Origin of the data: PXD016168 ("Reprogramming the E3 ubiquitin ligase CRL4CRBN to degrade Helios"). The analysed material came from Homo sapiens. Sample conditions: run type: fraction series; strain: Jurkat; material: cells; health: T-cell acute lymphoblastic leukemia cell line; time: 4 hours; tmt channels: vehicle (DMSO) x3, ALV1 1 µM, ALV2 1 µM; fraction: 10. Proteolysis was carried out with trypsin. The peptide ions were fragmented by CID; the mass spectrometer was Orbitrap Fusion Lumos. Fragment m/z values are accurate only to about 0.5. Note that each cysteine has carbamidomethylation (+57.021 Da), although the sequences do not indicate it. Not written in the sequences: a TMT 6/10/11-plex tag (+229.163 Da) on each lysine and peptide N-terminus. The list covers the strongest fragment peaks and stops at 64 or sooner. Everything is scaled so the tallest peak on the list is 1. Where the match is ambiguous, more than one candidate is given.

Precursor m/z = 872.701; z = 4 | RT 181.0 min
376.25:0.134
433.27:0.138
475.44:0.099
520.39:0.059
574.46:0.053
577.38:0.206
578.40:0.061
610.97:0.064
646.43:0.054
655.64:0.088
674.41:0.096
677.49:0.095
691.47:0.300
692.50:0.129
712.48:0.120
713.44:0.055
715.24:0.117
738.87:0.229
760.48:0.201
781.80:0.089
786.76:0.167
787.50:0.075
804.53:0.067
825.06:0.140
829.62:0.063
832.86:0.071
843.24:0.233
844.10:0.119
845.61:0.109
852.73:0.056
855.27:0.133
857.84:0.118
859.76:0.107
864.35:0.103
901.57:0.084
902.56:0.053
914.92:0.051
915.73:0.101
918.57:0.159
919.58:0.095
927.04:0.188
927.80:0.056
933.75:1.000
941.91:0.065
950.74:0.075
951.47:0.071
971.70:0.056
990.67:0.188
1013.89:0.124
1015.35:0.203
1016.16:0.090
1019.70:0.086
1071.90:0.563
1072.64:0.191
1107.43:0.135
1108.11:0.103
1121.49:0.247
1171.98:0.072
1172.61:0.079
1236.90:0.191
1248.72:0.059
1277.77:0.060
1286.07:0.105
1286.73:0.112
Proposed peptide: PVAHIDQFTADM(ox)LGSAELAEEVNLNGSGK (99%)
Modifications: oxidation on M12 | Formula: C145[13C]8H245N37[15N]2O51S | Theoretical neutral mass: 3486.7706 Da | Share of listed intensity explained: 34% | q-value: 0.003 | Protein match: T-complex protein 1 subunit delta (CCT4, P50991) | Residues: 344-372 | Organism: Homo sapiens | Residues whose order the peaks leave open: P1-Q7, F8-A10, D11-L13, G14-S15, A16-E17, E20-V22
Fragment ions: 376.25 -> y1, 433.27 -> y2, 520.39 -> y3, 577.38 -> y4, 578.40 -> y4 13C, 655.64 -> b10 2+, 691.47 -> y5, 692.50 -> y5 13C, 787.50 -> y6-NH3, 804.53 -> y6, 843.24 -> b13 2+, 901.57 -> y7-NH3, 914.92 -> b15 2+, 918.57 -> y7, 919.58 -> y7 13C, 990.67 -> b7, 1015.35 -> b17 2+, 1071.90 -> b18 2+, 1107.43 -> b19 2+